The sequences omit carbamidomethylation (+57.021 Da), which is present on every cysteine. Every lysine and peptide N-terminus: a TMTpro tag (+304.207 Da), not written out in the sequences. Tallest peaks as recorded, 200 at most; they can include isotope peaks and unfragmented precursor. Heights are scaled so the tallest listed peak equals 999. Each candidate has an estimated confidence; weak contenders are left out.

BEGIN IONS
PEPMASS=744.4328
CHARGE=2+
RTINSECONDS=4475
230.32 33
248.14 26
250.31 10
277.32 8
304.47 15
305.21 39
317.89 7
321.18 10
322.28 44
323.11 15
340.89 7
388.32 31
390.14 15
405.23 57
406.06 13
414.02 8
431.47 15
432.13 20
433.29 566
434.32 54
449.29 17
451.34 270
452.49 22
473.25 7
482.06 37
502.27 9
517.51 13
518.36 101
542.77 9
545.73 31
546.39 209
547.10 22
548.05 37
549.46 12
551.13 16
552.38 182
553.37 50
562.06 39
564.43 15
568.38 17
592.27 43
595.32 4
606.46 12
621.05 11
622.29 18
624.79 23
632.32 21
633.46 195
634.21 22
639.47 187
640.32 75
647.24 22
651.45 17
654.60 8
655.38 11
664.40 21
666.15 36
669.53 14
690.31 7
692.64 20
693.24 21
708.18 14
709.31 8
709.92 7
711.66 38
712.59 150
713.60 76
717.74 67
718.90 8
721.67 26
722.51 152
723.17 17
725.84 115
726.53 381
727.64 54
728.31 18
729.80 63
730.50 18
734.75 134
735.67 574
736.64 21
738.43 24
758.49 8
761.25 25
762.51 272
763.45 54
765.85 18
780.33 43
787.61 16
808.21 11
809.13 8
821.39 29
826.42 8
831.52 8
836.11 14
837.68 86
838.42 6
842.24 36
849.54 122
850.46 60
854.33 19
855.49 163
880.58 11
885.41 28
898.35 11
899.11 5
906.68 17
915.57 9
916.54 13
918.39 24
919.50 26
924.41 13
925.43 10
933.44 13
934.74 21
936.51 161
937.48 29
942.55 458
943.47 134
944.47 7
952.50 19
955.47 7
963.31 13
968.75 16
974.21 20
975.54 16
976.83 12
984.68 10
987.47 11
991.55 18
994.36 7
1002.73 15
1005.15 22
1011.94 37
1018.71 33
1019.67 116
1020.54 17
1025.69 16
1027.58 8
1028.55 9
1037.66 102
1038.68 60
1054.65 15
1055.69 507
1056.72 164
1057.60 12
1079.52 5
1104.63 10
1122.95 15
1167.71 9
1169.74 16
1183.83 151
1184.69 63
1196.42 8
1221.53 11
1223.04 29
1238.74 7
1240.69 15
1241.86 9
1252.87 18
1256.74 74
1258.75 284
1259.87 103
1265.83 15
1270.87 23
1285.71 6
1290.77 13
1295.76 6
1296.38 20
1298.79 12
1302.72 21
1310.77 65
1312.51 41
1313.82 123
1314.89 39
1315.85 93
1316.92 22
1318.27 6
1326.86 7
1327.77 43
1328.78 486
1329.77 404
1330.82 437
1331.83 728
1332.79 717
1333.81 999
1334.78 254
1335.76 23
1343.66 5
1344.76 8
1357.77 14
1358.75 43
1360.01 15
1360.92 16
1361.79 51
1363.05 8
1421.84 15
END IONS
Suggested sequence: QLSESSTK
Confidence: 0.99
PTMs: only the fixed ones | Calculated mass: 1486.8488 Da | Share of listed intensity explained: 39% | Backbone bonds with an ion: 7 of 7
Identified fragments: 405.23: a1, 433.29: b1, 451.34: y1, 452.49: y1 M+1, 518.36: a2, 546.39: b2, 552.38: y2, 553.37: y2 M+1, 633.46: b3, 639.47: y3, 640.32: y3 M+1, 726.53: y4, 727.64: y4 M+1, 735.67: prec-H2O^2, 762.51: b4, 763.45: b4 M+1, 849.54: b5, 850.46: b5 M+1, 855.49: y5, 919.50: b6-NH3, 936.51: b6, 937.48: b6 M+1, 942.55: y6, 943.47: y6 M+1, 1019.67: b7-H2O, 1037.66: b7, 1055.69: y7, 1056.72: y7 M+1

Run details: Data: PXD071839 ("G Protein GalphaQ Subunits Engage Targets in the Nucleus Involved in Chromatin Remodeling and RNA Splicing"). Species sampled: Homo sapiens. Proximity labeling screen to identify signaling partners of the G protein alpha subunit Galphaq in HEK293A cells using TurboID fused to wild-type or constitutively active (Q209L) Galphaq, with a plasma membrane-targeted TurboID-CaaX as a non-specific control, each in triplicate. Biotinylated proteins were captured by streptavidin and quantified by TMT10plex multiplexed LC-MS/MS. Recorded for this sample: strain: HEK293A; material: cells; extract: streptavidin pulldown of biotinylated proteins; multiplexed conditions: Galphaq(Q209L)-TurboID, Galphaq(wild type)-TurboID, TurboID-CaaX control. Digested with trypsin. The instrument was Orbitrap Fusion, and the fragmentation method was CID. Fragment m/z values are accurate only to about 0.5.